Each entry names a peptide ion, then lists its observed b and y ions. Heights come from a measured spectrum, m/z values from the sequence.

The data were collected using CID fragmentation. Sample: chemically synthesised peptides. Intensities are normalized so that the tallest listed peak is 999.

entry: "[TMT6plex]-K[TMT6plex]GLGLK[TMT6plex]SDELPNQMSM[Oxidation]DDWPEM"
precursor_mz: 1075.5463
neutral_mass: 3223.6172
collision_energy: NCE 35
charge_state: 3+
peak_mz: [376.15, 562.23, 587.43, 644.45, 677.26, 686.47, 743.98, 757.53, 792.29, 808.50, 814.56, 865.04, 913.57, 927.64, 939.32, 970.59, 1026.35, 1034.62, 1100.14, 1143.66, 1149.50, 1217.18, 1234.55, 1274.69, 1284.90, 1285.45, 1291.09, 1319.61, 1332.20, 1371.93, 1399.50, 1425.24, 1486.96, 1496.55, 1609.63, 1616.00, 1729.08, 1738.68]
rel_int: [148, 102, 57, 34, 23, 34, 590, 125, 34, 465, 45, 965, 57, 102, 45, 125, 409, 488, 57, 57, 11, 102, 23, 227, 34, 11, 23, 23, 942, 34, 23, 999, 79, 102, 23, 23, 45, 11]
annotation: ["y3", "y4", "b1", "b2", "y5", "b7++", "b8++", "b3", "y6", "b9++", "b4", "b10++", "b11++", "b5", "y7", "b12++", "y8", "b13++", "b14++", "b15++", "y17++", "b16++", "y19++", "b17++", "b6", "y10", "y20++", "y21++", "b18++", "b7", "y11", "b19++", "b8", "y12", "y13", "b9", "b10", "y14"]

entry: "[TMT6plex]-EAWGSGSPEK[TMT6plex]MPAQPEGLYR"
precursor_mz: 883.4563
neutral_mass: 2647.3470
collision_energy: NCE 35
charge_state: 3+
peak_mz: [338.18, 359.21, 430.25, 431.72, 508.29, 515.77, 581.29, 616.33, 637.33, 673.35, 734.38, 744.40, 760.38, 809.92, 817.40, 824.44, 858.45, 862.44, 872.97, 893.96, 904.44, 916.48, 933.48, 944.99, 957.99, 988.51, 1001.49, 1006.52, 1017.02, 1030.53, 1071.04, 1099.55, 1110.06, 1130.53, 1145.58, 1156.09, 1161.57, 1237.62, 1487.79, 1518.83, 1618.83, 1744.93]
rel_int: [10, 220, 230, 50, 360, 20, 20, 200, 40, 130, 430, 989, 709, 999, 140, 40, 90, 519, 280, 160, 240, 80, 90, 150, 789, 150, 30, 20, 470, 979, 390, 90, 300, 230, 400, 50, 240, 300, 30, 30, 50, 20]
annotation: ["y2", "b1", "b2", "y7++", "y4", "y9++", "y10++", "b3", "y5", "b4", "y6", "b10++", "b5", "b11++", "b6", "y12++", "b12++", "y7", "y13++", "b13++", "b7", "y14++", "y8", "y15++", "b14++", "y16++", "b8", "b15++", "y17++", "y9", "b16++", "b17++", "y18++", "b9", "y19++", "b18++", "y10", "b19++", "b10", "y11", "b11", "y13"]

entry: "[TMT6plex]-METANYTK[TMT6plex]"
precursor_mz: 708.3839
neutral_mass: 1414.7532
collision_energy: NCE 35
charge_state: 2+
peak_mz: [361.21, 376.28, 377.72, 463.76, 477.32, 490.25, 591.30, 640.39, 662.34, 754.43, 776.38, 825.47, 926.51, 939.44, 1040.49, 1055.56]
rel_int: [460, 519, 140, 150, 539, 889, 420, 470, 370, 509, 450, 480, 999, 480, 280, 500]
annotation: ["b1", "y1", "y4++", "y6++", "y2", "b2", "b3", "y3", "b4", "y4", "b5", "y5", "y6", "b6", "b7", "y7"]